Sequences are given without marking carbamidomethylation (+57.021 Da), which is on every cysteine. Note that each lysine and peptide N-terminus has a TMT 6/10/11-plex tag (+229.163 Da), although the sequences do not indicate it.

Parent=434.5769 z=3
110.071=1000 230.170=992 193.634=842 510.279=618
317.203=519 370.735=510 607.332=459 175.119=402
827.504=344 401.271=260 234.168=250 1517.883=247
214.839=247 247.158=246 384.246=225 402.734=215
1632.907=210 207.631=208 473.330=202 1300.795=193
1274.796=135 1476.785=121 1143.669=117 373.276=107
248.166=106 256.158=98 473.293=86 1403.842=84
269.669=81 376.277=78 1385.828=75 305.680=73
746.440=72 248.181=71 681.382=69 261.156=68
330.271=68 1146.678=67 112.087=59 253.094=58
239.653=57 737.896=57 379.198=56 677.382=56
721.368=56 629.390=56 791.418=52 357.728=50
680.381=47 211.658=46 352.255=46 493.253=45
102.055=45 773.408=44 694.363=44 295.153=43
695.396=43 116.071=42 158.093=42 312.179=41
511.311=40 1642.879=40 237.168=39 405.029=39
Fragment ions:
175.119,y1
312.179,y2
510.279,y4
607.332,y5
694.363,y6
791.418,y7
317.203,b1
511.311,b3
695.396,b5
158.093,y1-NH3
295.153,y2-NH3
493.253,y4-NH3
773.408,y7-H2O
677.382,b5-H2O
379.198,internal PPPS
110.071,imm(H)
112.087,imm(R-NH3)
230.170,whole tag
Peptide call: SPPPSPPTHR
Confidence: high, 99%
Formula: C55[13C]4H93N16[15N]O16
Calculated mass: 1300.7091 Da
Cleavages seen: 7 of 9
Protein: Nuclear envelope pore membrane protein POM 121 (POM121, Q96HA1)
Residues: 184-193
Residues whose order the peaks leave open: P7-T8

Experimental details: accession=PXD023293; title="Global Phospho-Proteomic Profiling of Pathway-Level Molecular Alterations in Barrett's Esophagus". The sample analysed here came from Homo sapiens. The sample: material: esophageal biopsy; multiplexed: Barrett's esophagus, paired adjacent normal and non-Barrett's control biopsies. The digestion used trypsin. Mass spectrometer: Q Exactive HF-X. The peak lists were processed by MaxQuant, which moves fragments of known charge to their 1+ m/z.